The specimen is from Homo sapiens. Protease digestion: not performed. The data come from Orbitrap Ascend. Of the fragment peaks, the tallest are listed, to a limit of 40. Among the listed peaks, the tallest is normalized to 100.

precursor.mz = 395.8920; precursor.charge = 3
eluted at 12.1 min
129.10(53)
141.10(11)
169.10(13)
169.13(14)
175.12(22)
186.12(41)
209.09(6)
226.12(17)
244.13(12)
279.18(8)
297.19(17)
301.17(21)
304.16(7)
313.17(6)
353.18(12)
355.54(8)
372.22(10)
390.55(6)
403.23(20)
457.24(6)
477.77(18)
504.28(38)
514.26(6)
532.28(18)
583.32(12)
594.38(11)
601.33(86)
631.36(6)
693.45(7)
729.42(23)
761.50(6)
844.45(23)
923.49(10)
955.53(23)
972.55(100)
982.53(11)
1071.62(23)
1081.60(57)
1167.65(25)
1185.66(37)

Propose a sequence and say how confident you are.
  NVKDKPTVER [99%]

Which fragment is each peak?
[(175.12, "y1"), (186.12, "a2"), (244.13, "y4-NH3 2+"), (301.17, "y5 2+"), (304.16, "y2"), (372.22, "int(KDK)"), (403.23, "y3"), (457.24, "b4"), (477.77, "y8-H2O 2+"), (504.28, "y4"), (583.32, "y5-H2O"), (601.33, "y5"), (729.42, "y6"), (844.45, "y7"), (955.53, "y8-NH3"), (972.55, "y8"), (1071.62, "y9"), (1185.66, "precursor")]

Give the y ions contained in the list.
y1, y2, y3, y4, y5, y6, y7, y8 and y9.